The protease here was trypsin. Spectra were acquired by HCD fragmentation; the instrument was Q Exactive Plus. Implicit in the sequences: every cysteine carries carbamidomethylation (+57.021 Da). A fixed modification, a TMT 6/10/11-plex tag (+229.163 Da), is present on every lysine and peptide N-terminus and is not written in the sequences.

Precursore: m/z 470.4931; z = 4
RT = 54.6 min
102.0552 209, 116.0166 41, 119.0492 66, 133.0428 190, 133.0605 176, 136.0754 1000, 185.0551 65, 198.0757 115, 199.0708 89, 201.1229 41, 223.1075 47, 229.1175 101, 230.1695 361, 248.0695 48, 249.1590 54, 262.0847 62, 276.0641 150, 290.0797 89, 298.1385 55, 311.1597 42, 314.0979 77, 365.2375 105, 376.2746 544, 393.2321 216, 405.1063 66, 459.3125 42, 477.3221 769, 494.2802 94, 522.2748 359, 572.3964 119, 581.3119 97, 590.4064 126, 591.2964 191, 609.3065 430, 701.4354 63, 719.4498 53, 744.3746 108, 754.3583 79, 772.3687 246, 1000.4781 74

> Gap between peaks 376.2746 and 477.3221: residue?
With a residue mass of 101.0477, threonine (T) matches the gap of 101.0475.

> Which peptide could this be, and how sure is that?
YESYLDCELTK [0.99]

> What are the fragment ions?
imm(E) (102.0552); imm(C(cam)) (133.0428); imm(Y) (136.0754); int(LD-CO) (201.1229); int(LD) (229.1175); intact tag (230.1695); int(DC-CO) (248.0695); int(CE-CO) (262.0847); int(DC) (276.0641); int(CE) (290.0797); a1 (365.2375); y1 (376.2746); b1 (393.2321); int(DCE) (405.1063); y2-H2O (459.3125); y2 (477.3221); a2 (494.2802); b2 (522.2748); y3-H2O (572.3964); a3 (581.3119); y3 (590.4064); b3-H2O (591.2964); b3 (609.3065); y4-H2O (701.4354); y4 (719.4498); a4 (744.3746); b4-H2O (754.3583); b4 (772.3687); b6 (1000.4781)